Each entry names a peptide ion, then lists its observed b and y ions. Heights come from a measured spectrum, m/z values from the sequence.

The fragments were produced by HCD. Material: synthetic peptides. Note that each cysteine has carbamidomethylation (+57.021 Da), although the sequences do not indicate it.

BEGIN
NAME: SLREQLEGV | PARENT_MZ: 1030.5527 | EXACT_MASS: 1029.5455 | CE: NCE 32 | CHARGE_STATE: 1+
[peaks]
201.123 (130) [b2+]; 357.224 (280) [b3+]
486.267 (410) [b4+]; 614.326 (140) [b5+]
727.410 (180) [b6+]; 830.437 (150) [y7+]
856.452 (999) [b7+]; 913.474 (140) [b8+]
END

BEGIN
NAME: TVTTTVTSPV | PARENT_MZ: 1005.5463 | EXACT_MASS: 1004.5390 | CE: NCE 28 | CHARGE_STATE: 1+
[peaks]
201.123 (400) [b2+]; 215.139 (999) [y2+]
302.171 (970) [y3+]; 403.219 (771) [y4+]
502.287 (457) [y5+]; 504.266 (828) [b5+]
603.335 (685) [y6+]; 704.383 (542) [y7+]
791.415 (314) [b8+]
END

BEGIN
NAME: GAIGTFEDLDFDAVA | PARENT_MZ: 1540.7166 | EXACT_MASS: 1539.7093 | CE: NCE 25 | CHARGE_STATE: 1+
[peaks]
400.219 (100) [b5+]; 547.287 (190) [b6+]
676.330 (280) [b7+]; 750.367 (90) [y7+]
791.357 (759) [b8+]; 904.441 (629) [b9+]
1019.468 (999) [b10+]; 1166.536 (490) [b11+]
1281.563 (799) [b12+]; 1352.600 (819) [b13+]
1451.669 (729) [b14+]
END

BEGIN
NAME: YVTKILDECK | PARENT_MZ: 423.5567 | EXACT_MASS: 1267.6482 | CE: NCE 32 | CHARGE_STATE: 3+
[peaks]
147.113 (129) [y1+]; 263.139 (129) [b2+]
307.143 (709) [y2+]; 436.186 (258) [y3+]
453.242 (290) [y7++]; 503.766 (290) [y8++]
551.213 (580) [y4+]; 553.300 (97) [y9++]
605.366 (32) [b5+]; 664.297 (870) [y5+]
777.381 (999) [y6+]; 905.476 (129) [y7+]
1006.524 (32) [y8+]
END

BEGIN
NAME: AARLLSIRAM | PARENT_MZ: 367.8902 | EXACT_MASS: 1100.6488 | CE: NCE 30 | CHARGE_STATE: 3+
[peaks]
150.058 (40) [y1+]; 150.095 (20) [b3++]
206.637 (40) [b4++]; 221.095 (40) [y2+]
299.183 (390) [b3+]; 377.197 (290) [y3+]
412.267 (270) [b4+]; 441.288 (80) [b8++]
480.295 (110) [y8++]; 490.281 (320) [y4+]
515.813 (569) [y9++]; 525.351 (90) [b5+]
577.313 (999) [y5+]; 612.383 (70) [b6+]
690.397 (50) [y6+]
END